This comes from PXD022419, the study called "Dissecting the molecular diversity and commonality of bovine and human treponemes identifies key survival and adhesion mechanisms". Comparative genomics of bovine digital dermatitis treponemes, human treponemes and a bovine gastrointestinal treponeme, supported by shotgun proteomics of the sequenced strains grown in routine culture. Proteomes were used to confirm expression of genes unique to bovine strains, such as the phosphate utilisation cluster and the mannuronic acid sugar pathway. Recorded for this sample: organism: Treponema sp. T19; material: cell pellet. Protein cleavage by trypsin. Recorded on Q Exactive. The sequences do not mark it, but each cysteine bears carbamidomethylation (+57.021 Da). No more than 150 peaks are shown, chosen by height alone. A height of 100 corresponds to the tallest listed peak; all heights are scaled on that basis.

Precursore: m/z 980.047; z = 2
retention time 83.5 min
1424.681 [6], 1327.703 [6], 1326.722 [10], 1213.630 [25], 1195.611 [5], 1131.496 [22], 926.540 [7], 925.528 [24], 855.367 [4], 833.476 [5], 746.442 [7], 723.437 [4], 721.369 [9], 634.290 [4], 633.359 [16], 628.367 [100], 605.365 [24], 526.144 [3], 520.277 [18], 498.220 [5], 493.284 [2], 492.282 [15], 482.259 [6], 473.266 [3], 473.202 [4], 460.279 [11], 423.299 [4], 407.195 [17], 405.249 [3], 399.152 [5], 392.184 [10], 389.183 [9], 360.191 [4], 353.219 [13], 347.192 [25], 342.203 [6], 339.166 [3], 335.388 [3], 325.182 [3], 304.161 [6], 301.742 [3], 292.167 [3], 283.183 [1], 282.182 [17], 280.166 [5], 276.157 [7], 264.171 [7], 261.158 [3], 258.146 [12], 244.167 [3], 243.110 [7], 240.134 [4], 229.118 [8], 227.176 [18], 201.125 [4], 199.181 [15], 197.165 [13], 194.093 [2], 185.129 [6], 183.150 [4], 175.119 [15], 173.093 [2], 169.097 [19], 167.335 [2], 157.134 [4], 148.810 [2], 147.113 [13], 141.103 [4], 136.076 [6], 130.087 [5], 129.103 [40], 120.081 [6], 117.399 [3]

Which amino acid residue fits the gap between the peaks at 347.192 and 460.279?
The separation is 113.087, consistent with leucine or isoleucine (L/I) at residue mass 113.084.

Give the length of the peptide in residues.
Length: 18 residues.

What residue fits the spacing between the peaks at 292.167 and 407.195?
The step is 115.028; aspartate (D) has residue mass 115.027 and matches it.

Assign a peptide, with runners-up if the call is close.
KYDLIISSNPSLPAIAEK, probability 99%

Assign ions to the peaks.
129.10 y1-18, 130.09 y1-17, 136.08 imm Y, 141.10 int. PA-28, 147.11 y1, 157.13 int. AI-28, 169.10 int. PA, 185.13 int. AI, 199.18 int. LI-28, 201.13 int. IS, 227.18 int. LI, 229.12 int. DL, 258.15 y2-18, 264.17 a2, 276.16 y2, 282.18 int. LPA, 283.18 int. LPA iso1, 292.17 b2, 342.20 int. DLI, 347.19 y3, 353.22 int. PAIA, 389.18 b3-18, 392.18 int. YDL, 407.20 b3, 460.28 y4, 482.26 int. PAIAE, 492.28 a4, 493.28 a4 iso1, 520.28 b4, 605.37 a5, 628.37 y6, 633.36 b5, 723.44 y7-18, 746.44 b6, 833.48 b7, 925.53 y9, 1195.61 y12-18, 1213.63 y12, 1326.72 y13